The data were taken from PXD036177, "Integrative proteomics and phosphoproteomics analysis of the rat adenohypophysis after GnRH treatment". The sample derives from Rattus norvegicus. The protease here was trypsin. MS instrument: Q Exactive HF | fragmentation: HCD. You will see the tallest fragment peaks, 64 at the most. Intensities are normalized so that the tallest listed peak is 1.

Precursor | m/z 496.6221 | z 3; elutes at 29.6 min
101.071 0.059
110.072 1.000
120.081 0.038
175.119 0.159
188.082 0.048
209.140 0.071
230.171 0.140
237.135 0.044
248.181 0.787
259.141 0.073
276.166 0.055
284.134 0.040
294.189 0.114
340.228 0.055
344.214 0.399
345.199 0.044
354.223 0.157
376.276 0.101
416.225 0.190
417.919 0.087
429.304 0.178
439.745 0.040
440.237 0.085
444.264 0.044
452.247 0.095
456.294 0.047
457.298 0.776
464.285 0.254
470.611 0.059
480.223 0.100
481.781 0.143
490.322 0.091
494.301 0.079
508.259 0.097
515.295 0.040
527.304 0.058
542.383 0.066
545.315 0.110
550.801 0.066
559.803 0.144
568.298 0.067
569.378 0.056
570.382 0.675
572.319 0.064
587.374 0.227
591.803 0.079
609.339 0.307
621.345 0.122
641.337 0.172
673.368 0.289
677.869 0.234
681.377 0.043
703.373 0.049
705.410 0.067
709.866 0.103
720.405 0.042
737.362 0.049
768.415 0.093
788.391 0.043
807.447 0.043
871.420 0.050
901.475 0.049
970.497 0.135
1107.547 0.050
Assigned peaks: y1 = 376.276; y2 = 490.322; y3 = 587.374; y3^2 = 294.189; b1 = 345.199; b2 = 444.264; b3 = 545.315; b4 = 673.368; b6 = 901.475; b3-18 = 527.304; Q immonium = 101.071; whole tag = 230.171
Candidates:
  [TMT6plex]-DVTQLDPNK[TMT6plex] | high, 90%
Mass error: +3.2 ppm
Bond coverage: 7 of 8
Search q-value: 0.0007
Protein match: FAS-associated factor 1 (Faf1, Q924K2)
Taxon: Rattus norvegicus
Order taken from the database: L5-D6
Further peaks fit a co-eluting peptide: [TMT6plex]-DYLVSLQHQR, charge 3, m/z 496.61; its peaks: y1 = 175.119; y3 = 440.237; b2 = 508.259; y4 = 568.298; b3 = 621.345; y5 = 681.377; y6 = 768.415; b5 = 807.447